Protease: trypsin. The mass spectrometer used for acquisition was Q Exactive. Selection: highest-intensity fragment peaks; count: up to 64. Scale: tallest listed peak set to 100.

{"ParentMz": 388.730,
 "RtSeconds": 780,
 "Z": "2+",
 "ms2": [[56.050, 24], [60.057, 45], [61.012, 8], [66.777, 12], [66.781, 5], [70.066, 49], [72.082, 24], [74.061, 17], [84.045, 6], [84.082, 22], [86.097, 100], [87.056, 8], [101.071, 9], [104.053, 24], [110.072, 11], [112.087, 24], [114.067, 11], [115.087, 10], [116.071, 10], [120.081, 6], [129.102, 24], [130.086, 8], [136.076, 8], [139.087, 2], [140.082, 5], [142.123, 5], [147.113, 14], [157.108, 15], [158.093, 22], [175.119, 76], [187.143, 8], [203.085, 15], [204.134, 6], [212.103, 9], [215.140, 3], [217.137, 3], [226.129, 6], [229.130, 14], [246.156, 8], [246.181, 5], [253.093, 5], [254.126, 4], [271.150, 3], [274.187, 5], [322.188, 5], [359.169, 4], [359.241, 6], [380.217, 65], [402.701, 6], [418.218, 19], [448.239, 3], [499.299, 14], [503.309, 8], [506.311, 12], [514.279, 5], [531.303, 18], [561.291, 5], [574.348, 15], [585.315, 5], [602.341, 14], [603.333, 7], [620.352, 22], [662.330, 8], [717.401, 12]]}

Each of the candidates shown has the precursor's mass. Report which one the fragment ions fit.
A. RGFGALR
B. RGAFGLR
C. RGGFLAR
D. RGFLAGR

Choice C, RGGFLAR. Matches (b and y ions) = 5 for A, 3 for B, 9 for C and 3 for D.

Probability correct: 99%
Peak annotations:
ion	m/z
imm L/I	86.097
imm R-NH3	112.087
imm F	120.081
y1-H2O	157.108
y1-NH3	158.093
y1	175.119
y2-NH3	229.130
y2	246.156
b3-NH3	254.126
b3	271.150
y3	359.241
prec-NH3^2	380.217
b4	418.218
a5	503.309
y4	506.311
b5-NH3	514.279
b5	531.303
a6	574.348
b6-NH3	585.315
b6	602.341
y6-NH3	603.333
y6	620.352